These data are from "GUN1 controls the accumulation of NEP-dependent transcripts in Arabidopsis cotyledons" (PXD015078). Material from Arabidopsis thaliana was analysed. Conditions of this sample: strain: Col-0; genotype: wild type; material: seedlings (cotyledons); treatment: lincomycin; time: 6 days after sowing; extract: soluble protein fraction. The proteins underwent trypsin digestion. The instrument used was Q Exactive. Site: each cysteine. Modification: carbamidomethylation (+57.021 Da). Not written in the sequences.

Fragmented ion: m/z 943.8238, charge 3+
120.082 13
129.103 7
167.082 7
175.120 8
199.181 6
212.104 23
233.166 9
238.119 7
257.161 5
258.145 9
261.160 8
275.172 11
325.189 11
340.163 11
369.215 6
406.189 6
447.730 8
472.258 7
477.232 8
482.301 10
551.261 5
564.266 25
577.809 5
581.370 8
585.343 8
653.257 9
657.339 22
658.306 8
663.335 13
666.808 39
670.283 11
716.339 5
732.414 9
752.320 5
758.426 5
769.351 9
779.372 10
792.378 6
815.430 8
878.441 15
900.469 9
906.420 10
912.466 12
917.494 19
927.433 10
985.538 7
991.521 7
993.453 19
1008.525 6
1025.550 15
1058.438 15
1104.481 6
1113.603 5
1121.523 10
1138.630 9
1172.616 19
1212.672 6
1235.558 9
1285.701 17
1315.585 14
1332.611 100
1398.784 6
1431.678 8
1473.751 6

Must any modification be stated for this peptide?
No.

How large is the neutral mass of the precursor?
It is 2828.450 Da, since (m/z − 1.00728) × 3 gives that value.

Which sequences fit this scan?
LFPNLFGQPSALLVPNQSNEVSSDQK
Certainty: 99%

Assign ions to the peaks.
275.17 -> y2, 477.23 -> y4, 564.27 -> y5, 663.34 -> y6, 792.38 -> y7, 906.42 -> y8, 993.45 -> y9, 1121.52 -> y10, 1235.56 -> y11, 1332.61 -> y12, 666.81 -> y12++, 1431.68 -> y13, 716.34 -> y13++, 261.16 -> b2, 472.26 -> b4, 585.34 -> b5, 732.41 -> b6, 917.49 -> b8, 1172.62 -> b11, 1285.70 -> b12, 1398.78 -> b13, 129.10 -> y1-H2O, 257.16 -> y2-H2O, 258.15 -> y2-NH3, 1104.48 -> y10-NH3, 1315.59 -> y12-NH3, 900.47 -> b8-NH3, 233.17 -> a2, 212.10 -> internal-PN, 325.19 -> internal-PNL, 340.16 -> internal-PNQ, 369.22 -> internal-PSAL, 482.30 -> internal-PSALL, 581.37 -> internal-PSALLV, 657.34 -> internal-PNLFGQ, 670.28 -> internal-PNQSNE, 120.08 -> imm. F

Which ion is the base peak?
What appears at m/z 1332.611 is y12, namely the last 12 residues (PNQSNEVSSDQK), charge 1+.

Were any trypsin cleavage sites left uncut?
The peptide contains none.

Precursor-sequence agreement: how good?
A theoretical m/z of 943.8188 puts the error at +5.3 ppm.